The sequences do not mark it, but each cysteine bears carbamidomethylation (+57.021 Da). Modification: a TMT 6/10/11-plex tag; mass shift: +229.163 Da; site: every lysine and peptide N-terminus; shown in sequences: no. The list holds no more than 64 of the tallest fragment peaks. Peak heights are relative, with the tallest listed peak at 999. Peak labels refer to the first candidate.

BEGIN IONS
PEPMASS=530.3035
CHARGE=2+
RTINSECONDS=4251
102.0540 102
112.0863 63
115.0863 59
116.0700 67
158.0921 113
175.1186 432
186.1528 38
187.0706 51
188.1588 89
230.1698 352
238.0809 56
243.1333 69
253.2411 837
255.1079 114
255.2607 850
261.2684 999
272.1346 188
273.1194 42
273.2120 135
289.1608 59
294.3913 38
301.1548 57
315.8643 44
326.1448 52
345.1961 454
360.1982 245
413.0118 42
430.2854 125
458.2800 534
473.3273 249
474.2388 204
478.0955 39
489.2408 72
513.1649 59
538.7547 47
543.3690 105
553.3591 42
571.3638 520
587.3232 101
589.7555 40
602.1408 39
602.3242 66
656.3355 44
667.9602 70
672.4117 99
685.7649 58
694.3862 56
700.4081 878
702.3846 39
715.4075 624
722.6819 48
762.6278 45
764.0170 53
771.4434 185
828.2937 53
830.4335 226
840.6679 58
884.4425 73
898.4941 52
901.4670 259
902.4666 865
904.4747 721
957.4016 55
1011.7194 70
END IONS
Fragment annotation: 175.1186 = y1, 289.1608 = y2, 360.1982 = y3, 489.2408 = y4, 602.3242 = y5, 715.4075 = y6, 345.1961 = b1, 458.2800 = b2, 571.3638 = b3, 700.4081 = b4, 771.4434 = b5, 158.0921 = y1-NH3, 272.1346 = y2-NH3, 553.3591 = b3-H2O, 430.2854 = a2, 543.3690 = a3, 672.4117 = a4, 102.0540 = immonium E, 112.0863 = immonium R-NH3, 230.1698 = whole tag
Top candidate: DLIEANR (99%)
Theoretical neutral mass: 1058.5923 Da; Precursor error: +0.1 ppm; Share of listed intensity explained: 42%; Protein match: Rootletin (MGAL_10B030738, A0A8B6DTX0); Protein positions: 1215-1221; Neutral mass: 1058.592 Da; Residues the ladder does not order: none

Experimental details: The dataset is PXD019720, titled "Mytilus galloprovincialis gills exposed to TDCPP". The biological source of the sample is Mytilus galloprovincialis. Conditions of this sample: run type: fraction series; material: gills; mixed conditions: control, solvent control (acetone) and TDCPP 10 µg/L at 7 and 28 days; extract: high pH reversed-phase peptide fraction; fraction: fraction 1. Digestion: trypsin. Instrument | LTQ Orbitrap Elite.